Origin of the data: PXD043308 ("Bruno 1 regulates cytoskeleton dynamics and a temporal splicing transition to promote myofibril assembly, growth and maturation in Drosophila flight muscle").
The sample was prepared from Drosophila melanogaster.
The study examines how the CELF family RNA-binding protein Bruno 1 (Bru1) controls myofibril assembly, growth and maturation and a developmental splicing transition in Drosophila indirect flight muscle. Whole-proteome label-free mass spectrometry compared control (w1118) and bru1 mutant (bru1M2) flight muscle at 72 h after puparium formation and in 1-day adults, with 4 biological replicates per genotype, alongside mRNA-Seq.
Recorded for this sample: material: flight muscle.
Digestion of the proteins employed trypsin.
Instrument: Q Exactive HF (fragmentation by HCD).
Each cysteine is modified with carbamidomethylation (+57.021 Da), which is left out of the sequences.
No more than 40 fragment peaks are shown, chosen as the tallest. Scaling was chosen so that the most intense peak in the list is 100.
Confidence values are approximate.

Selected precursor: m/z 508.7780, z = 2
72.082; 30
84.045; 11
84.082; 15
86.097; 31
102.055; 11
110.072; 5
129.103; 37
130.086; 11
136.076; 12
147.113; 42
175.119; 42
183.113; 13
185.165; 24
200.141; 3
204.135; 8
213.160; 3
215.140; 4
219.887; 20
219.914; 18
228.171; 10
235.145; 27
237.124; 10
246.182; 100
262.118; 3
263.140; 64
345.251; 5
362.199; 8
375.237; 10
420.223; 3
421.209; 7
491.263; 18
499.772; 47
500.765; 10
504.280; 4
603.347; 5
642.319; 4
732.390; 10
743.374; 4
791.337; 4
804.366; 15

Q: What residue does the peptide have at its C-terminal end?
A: R, arginine.

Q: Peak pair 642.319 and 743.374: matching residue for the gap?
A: It works out to 101.055, which fits threonine (T) (residue mass 101.048).

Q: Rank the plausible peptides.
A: QREVETVR, probability 99%

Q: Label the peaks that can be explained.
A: 499.772 parent-H2O++, 175.119 y1, 72.082 imm. V, 84.045 imm. E-H2O, 102.055 imm. E, 375.237 y3, 732.390 y6, 603.347 y5, 743.374 b6, 642.319 b5, 504.280 y4